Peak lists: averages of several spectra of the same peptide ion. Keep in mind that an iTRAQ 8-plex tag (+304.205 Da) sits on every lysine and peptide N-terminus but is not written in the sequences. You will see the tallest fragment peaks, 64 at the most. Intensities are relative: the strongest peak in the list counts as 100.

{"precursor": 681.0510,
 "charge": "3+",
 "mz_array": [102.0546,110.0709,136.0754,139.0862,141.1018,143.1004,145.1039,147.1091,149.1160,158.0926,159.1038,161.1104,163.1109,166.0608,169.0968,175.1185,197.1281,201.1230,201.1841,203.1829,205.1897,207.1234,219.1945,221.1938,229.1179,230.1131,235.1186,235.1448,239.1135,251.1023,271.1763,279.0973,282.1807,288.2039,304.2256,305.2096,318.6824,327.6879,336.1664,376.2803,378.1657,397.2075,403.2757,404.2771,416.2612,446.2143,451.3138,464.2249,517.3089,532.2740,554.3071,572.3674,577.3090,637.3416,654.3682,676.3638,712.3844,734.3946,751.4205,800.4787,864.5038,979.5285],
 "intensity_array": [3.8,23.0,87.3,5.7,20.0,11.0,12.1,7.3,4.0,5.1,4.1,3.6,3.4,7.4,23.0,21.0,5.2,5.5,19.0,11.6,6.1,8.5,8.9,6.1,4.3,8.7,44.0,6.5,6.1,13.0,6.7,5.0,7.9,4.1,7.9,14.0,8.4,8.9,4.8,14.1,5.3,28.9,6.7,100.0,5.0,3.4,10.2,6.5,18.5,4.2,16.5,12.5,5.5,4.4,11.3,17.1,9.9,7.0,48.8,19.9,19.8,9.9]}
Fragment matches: Imm-H at 110.0709 | Imm-Y at 136.0754 | internal-PA-28 at 141.1018 | y1-17 at 158.0926 | internal-PA at 169.0968 | y1 at 175.1185 | internal-LD-28 at 201.1230 | internal-PH-28 at 207.1234 | internal-LD at 229.1179 | internal-TQ at 230.1131 | internal-PH at 235.1186 | internal-HT at 239.1135 | internal-DY-28 at 251.1023 | y2-17 at 271.1763 | internal-DY at 279.0973 | internal-PAL at 282.1807 | y2 at 288.2039 | cleaved tag at 305.2096 | y5-18(2+) at 318.6824 | y5(2+) at 327.6879 | internal-PHT at 336.1664 | internal-DYV at 378.1657 | internal-PALD at 397.2075 | b1 at 404.2771 | y3 at 416.2612 | internal-PHTQ at 464.2249 | y4 at 517.3089 | b3 at 572.3674 | internal-PHTQI at 577.3090 | y5-17 at 637.3416 | y5 at 654.3682 | y6-17 at 734.3946 | y6 at 751.4205 | b5 at 800.4787 | y7 at 864.5038 | y8 at 979.5285
Possible sequences:
- VPALDYVDIPHTQIR 0.99
Mods: only the fixed ones
Molecular formula: C86[13C]7H149N24[15N]O26
Monoisotopic mass: 2040.1311 Da
Explained intensity: 75%
From protein: Dihydrolipoyllysine-residue acetyltransferase component 2 of pyruvate dehydrogenase complex, mitochondrial (At3g13930, Q8RWN9)
Organism: Arabidopsis thaliana

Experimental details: The analysed material came from Arabidopsis thaliana. Fragment ions were generated by HCD.